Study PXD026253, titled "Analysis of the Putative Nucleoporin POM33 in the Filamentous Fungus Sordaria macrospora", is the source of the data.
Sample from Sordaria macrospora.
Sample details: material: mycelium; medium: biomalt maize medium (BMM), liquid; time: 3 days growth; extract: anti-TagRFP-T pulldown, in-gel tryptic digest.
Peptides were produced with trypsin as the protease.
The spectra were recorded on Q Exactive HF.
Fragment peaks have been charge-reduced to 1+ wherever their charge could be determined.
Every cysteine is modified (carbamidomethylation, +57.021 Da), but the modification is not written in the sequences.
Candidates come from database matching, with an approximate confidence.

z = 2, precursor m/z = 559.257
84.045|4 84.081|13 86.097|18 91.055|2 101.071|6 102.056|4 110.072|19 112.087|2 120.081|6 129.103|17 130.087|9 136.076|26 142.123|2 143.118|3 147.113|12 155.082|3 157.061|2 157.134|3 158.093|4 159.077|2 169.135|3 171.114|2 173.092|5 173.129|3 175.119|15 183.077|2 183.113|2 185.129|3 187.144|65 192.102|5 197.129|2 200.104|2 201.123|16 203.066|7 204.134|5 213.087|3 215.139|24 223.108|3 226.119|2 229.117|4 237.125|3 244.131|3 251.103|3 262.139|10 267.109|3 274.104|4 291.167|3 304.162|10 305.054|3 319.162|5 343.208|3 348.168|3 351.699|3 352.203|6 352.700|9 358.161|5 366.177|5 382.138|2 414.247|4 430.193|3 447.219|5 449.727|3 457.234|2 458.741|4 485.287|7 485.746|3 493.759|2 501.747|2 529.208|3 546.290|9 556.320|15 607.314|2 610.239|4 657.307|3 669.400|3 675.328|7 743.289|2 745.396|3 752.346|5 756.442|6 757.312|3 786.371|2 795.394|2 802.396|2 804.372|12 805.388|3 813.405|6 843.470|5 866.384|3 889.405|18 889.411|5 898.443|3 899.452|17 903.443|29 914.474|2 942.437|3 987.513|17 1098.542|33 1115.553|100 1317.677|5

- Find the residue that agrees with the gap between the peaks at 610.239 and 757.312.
  The observed gap, 147.073, agrees with the residue mass of phenylalanine (F), 147.068.

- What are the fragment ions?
  y1 147.113
y2 262.139
y6 752.346
y7 889.405
y8^2 501.747
b2 229.117
b3 366.177
b5 610.239
b6 757.312
y1-H2O 129.103
y1-NH3 130.087
y2-H2O 244.131
b3-H2O 348.168
a2 201.123
Imm-E-H2O 84.045
Imm-K-NH3 84.081
Imm-L/I 86.097
Imm-E 102.056
Imm-H 110.072
Imm-F 120.081

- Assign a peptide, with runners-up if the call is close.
  DIHEDFVDK (highly likely)

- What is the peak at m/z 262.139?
  m/z 262.139 is labelled y2, which refers to the last 2 residues (DK), charge 1+.

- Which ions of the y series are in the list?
  y1, y2, y6, y7 and y8.

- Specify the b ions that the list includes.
  b2, b3, b5 and b6.